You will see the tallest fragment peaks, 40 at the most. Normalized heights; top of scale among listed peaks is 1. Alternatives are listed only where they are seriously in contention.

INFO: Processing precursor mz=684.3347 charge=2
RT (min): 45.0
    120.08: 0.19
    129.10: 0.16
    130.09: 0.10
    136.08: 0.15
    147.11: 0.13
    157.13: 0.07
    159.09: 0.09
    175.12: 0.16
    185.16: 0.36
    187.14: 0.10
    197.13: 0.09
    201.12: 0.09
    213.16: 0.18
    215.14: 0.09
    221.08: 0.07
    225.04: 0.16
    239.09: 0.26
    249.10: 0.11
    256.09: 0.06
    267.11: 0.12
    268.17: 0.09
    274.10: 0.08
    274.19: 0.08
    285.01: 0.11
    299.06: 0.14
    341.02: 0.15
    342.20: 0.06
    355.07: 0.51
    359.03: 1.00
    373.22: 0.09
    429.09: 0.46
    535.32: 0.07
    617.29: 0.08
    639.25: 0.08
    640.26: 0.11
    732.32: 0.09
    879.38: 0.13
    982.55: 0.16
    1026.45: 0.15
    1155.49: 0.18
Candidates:
1. VIEFFDEDTPR, probability 90%
Chemical formula: C62H90N14O21; Theoretical neutral mass: 1366.6405 Da; Precursor error: +10.5 ppm; Matched intensity: 25%; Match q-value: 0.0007; Neutral mass: 1366.655 Da; Cleavage: one end was not made by the enzyme; Residues whose order the peaks leave open: V1-I2, E7-D8, T9-P10
Peak annotations: a2 at 185.16, imm(F) at 120.08, b2 at 213.16, y9 at 1155.49, y1 at 175.12, y8 at 1026.45, y7 at 879.38, y3 at 373.22, y6 at 732.32, y5 at 617.29, b3 at 342.20

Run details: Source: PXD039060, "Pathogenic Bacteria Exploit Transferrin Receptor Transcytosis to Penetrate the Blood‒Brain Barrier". Material from Homo sapiens was analysed. Enzyme used for proteolysis: trypsin. Instrument: Q Exactive HF; fragmentation: HCD.